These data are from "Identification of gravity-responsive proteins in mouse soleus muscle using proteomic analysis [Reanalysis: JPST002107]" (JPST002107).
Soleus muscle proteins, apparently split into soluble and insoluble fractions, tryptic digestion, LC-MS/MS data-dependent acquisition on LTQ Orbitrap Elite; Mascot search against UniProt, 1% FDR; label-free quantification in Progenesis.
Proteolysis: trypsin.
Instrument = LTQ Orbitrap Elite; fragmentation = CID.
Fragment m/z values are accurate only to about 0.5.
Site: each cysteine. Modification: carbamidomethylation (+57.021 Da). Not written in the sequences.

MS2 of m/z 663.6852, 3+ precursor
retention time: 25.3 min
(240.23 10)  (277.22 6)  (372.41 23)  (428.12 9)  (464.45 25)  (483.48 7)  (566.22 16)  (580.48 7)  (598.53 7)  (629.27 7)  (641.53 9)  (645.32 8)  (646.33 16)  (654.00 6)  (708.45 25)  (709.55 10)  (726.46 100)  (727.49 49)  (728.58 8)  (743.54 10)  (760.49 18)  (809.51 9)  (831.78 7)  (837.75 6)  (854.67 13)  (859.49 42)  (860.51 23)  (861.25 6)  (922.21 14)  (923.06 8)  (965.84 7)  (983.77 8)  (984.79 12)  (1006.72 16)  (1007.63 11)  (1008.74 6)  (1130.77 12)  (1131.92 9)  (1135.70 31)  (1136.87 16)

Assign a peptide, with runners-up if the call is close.
NRTGTETVFEKPKEGPAK, probability 0.99

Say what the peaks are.
* 372.41 = y4
* 726.46 = y7
* 854.67 = y8
* 428.12 = y8^2+
* 983.77 = y9
* 1130.77 = y10
* 566.22 = y10^2+
* 760.49 = b7
* 859.49 = b8
* 1006.72 = b9
* 1135.70 = b10
* 922.21 = b17^2+
* 641.53 = b6-18
* 743.54 = b7-17
* 809.51 = y15^2+ or b14^2+
* 727.49 = y7 isotope
* 860.51 = b8 isotope
* 1007.63 = b9 isotope
* 1131.92 = y10 isotope
* 1136.87 = b10 isotope

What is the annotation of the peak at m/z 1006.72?
The annotation at m/z 1006.72 is b9, which stands for the first 9 residues (NRTGTETVF), charge 1+.

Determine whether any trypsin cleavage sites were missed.
2; cleavage was missed after R2 and K13.

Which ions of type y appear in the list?
y4, y7, y8, y9 and y10.

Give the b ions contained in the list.
b7, b8, b9, b10 and b17.